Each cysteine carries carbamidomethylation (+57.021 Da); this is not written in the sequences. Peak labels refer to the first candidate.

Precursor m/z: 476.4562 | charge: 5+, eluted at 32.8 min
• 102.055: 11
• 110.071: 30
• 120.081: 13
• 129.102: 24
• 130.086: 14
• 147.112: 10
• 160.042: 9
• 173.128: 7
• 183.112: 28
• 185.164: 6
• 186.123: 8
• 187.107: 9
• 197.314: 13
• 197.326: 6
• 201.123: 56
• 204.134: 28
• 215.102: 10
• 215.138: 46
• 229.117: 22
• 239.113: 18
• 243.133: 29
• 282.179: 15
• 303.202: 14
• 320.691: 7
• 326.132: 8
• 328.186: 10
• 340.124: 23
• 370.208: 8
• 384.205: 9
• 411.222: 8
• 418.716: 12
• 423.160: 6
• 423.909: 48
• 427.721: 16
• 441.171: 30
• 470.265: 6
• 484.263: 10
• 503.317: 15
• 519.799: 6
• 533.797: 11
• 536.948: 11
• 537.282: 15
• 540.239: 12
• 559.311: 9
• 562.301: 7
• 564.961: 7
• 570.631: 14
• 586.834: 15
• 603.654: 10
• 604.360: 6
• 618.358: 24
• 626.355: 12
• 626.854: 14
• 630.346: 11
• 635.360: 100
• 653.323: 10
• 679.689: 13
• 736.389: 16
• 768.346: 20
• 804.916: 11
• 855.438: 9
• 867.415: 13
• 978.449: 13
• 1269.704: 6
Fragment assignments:
635.360: y12++
201.123: internal VT
423.909: y12+++
215.138: a2
110.071: imm(H)
441.171: internal THSD
243.133: b2
183.112: internal VT-H2O
204.134: y2
129.102: y1-H2O
340.124: internal HSD
229.117: internal EV
239.113: internal TH
736.389: y14++
503.317: y5
586.834: y11++
537.282: y15+++ M+1
130.086: y1-NH3
303.202: y3
570.631: y16+++
626.854: y12-H2O++ M+1
679.689: y19+++
626.355: y12-H2O++
102.055: imm(E)
536.948: y15+++
630.346: internal PPRAHA
804.916: y15++
328.186: internal VDL
215.102: internal VD
603.654: y17+++
147.112: y1
559.311: internal PPRAH
855.438: y16++
187.107: y2-NH3
186.123: y2-H2O
173.128: internal VT-CO
320.691: y6++
1269.704: y12
Possible identities:
#1 IEVDLVTHSDPPRAHAHSLVGK: confident
Calculated mass: 2377.2502 Da
Measured neutral mass: 2377.245 Da
Order not shown by the fragments: I1-E2, D4-L5, S9-D10, P12-A16, S18-L19

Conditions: Organism: Homo sapiens. The sample: strain: HEK293; material: cells; extract: total proteome; method: SILAC labelling; fraction: 07. Proteolytic enzyme: trypsin. Precursors were fragmented using HCD.